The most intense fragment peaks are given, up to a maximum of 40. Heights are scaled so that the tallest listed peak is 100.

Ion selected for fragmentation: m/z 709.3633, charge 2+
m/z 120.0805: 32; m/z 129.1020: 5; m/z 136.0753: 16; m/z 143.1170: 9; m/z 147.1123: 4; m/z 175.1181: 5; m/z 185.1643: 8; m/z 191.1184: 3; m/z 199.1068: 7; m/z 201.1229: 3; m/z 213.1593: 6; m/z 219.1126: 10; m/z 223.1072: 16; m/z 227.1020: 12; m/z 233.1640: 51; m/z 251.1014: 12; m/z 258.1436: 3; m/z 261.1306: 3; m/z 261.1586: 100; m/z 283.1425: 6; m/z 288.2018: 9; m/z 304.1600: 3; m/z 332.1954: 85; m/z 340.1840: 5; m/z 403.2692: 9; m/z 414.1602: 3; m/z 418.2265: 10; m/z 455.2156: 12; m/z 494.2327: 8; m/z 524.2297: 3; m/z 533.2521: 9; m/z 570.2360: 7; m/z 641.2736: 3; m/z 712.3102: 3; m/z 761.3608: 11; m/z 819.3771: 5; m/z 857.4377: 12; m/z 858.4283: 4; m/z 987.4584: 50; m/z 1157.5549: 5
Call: IFAVPELDDAAEK
Certainty: near certain, 99%
Also possible: n/a
Theoretical neutral mass: 1416.7137 Da; Precursor neutral mass: 1416.712 Da
Matched peaks: immonium F at 120.0805, y1-18 at 129.1020, y1 at 147.1123, internal-FA-28 at 191.1184, internal-PE-28 at 199.1068, internal-FA at 219.1126, internal-PE at 227.1020, a2 at 233.1640, y2-18 at 258.1436, b2 at 261.1586, b3 at 332.1954, internal-PEL at 340.1840, y4 at 418.2265, y9^2 at 494.2327, y5 at 533.2521, internal-PELDD at 570.2360, internal-PELDDA at 641.2736, y7 at 761.3608, y9 at 987.4584, y11 at 1157.5549

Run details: The protein sample was treated with trypsin for digestion. MS/MS on Q Exactive, fragmentation by HCD.